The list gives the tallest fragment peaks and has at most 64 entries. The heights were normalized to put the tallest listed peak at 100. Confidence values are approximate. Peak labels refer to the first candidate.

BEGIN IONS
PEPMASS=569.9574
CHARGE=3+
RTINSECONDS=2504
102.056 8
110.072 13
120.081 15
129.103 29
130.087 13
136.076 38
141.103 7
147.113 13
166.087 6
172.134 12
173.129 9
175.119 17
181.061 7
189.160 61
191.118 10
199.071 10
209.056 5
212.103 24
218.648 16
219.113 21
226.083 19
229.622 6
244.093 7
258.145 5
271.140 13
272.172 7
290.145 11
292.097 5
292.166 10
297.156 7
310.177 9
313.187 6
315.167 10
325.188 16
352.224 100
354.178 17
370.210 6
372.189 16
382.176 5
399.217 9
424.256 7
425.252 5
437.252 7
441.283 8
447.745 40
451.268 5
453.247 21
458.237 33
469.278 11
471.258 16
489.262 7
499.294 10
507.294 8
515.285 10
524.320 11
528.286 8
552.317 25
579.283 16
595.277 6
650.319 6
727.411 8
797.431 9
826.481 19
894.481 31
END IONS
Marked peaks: 175.119 is y1 +R, 290.145 is y2 +D, 458.237 is y4 +PA, 229.622 is y4++, 797.431 is y6 +PK(+114.04), 399.217 is y6++, 894.481 is y7 +P, 447.745 is y7++, 244.093 is b2 +EN, 226.083 is b2-H2O, 650.319 is b6-NH3, 102.056 is a1, 325.188 is internal PNL, 424.256 is internal PNLV, 437.252 is internal PPK(+114.04)
Sequence: ENPNLVM(+15.99)PPK(+114.04)PADR (good)
Calculated monoisotopic mass: 1706.8410 Da | Protein match: Protein flightless-1 homolog (FLII, Q13045) | Location: 372-385 | Measured neutral mass: 1706.850 Da | Stretches of unproven order: E1-N2, P3-M7, P9-K10, P11-A12

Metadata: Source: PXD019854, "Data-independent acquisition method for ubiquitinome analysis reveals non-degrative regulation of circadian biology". Sampled organism(s): Homo sapiens. Protein cleavage by trypsin. Precursors were fragmented using HCD; instrument: Q Exactive.